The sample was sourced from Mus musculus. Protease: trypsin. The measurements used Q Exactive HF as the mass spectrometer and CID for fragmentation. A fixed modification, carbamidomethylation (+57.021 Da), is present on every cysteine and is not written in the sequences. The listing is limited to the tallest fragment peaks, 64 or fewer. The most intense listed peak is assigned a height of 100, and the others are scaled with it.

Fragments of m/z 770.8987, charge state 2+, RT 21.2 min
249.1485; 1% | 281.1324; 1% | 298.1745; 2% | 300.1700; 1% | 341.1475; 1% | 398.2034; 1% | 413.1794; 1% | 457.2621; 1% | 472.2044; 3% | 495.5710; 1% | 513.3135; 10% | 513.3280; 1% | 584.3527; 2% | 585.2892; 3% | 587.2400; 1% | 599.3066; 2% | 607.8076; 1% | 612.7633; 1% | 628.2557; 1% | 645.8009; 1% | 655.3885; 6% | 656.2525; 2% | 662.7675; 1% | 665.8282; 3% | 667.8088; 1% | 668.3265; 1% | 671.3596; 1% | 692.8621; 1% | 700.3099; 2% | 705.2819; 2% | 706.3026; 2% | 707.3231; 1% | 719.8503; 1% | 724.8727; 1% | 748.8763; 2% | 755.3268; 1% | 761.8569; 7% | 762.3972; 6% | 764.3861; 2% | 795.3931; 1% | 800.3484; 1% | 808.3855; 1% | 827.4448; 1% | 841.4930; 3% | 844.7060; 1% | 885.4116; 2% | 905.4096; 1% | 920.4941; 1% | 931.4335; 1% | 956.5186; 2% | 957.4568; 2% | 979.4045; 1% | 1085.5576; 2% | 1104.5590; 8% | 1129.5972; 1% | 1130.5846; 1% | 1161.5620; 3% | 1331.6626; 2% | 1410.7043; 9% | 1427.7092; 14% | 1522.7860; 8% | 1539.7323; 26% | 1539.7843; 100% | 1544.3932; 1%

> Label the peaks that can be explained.
513.31 [y5] | 584.35 [y6 +A] | 655.39 [y7 +A] | 841.49 [y9 +SV] | 956.52 [y10 +D] | 1085.56 [y11 +E] | 665.83 [y14^2+ +SGT] | 1427.71 [y15 +P] | 298.17 [b3 +LPS] | 585.29 [b6 +GTE] | 700.31 [b7 +D] | 957.46 [b10 +SVA] | 1410.70 [y15-17] | 762.40 [precursor-17^2+] | 472.20 [int. PSGTE]

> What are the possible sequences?
LPSGTEDSVAAPGALR
Est. probability: 99%
Also possible: -

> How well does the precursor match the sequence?
Computed m/z 770.9019, giving -4.2 ppm error.

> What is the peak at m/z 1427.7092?
Ion y15 is the peak at m/z 1427.7092: the last 15 residues (PSGTEDSVAAPGALR), charge 1+.